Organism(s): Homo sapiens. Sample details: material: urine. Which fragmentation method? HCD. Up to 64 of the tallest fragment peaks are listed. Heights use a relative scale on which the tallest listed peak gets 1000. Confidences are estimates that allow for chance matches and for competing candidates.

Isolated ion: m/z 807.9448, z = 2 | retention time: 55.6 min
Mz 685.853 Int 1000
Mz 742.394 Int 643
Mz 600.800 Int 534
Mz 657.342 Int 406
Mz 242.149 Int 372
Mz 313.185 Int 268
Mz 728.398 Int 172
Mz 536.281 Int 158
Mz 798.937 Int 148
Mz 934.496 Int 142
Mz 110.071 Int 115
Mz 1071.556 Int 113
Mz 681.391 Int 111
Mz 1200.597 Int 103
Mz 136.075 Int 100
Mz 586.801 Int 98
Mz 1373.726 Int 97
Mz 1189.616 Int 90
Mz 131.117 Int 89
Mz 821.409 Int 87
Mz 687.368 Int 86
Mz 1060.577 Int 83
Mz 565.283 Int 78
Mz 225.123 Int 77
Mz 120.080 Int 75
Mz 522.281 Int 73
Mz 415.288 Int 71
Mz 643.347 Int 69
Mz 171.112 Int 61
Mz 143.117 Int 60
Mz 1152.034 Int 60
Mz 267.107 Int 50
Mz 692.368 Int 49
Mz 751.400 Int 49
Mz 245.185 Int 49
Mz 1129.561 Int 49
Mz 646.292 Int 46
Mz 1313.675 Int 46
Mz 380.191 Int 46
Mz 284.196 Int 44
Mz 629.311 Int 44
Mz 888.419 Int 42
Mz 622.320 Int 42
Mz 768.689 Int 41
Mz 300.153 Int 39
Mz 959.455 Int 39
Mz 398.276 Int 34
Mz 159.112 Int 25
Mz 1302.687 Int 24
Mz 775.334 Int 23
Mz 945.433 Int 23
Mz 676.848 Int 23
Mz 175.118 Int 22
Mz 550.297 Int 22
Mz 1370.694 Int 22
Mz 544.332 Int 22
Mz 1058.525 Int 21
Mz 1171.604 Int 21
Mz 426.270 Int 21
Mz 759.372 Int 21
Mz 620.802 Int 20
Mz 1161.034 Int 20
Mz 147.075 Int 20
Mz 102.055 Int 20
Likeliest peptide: LQAIEHELHELGLL 0.99
Backbone bonds with an ion: 13 of 13
Neutral mass: 1613.875 Da
Residues whose order the peaks leave open: none
Marked peaks:
m/z 245.185: y2+
m/z 415.288: y4+
m/z 544.332: y5+
m/z 681.391: y6+
m/z 1060.577: y9+
m/z 1189.616: y10+
m/z 1302.687: y11+
m/z 1373.726: y12+
m/z 687.368: y12++
m/z 751.400: y13++
m/z 242.149: b2+
m/z 313.185: b3+
m/z 426.270: b4+
m/z 692.368: b6+
m/z 821.409: b7+
m/z 934.496: b8+
m/z 1071.556: b9+
m/z 536.281: b9++
m/z 1200.597: b10+
m/z 600.800: b10++
m/z 1313.675: b11+
m/z 657.342: b11++
m/z 1370.694: b12+
m/z 685.853: b12++
m/z 742.394: b13++
m/z 284.196: y3-H2O+
m/z 1171.604: y10-H2O+
m/z 225.123: b2-NH3+
m/z 676.848: b12-H2O++
m/z 398.276: a4+
m/z 798.937: precursor-H2O++
m/z 143.117: internal LG-CO
m/z 171.112: internal LG
m/z 267.107: internal EH
m/z 300.153: internal ELG
m/z 380.191: internal IEH
m/z 102.055: immonium E
m/z 110.071: immonium H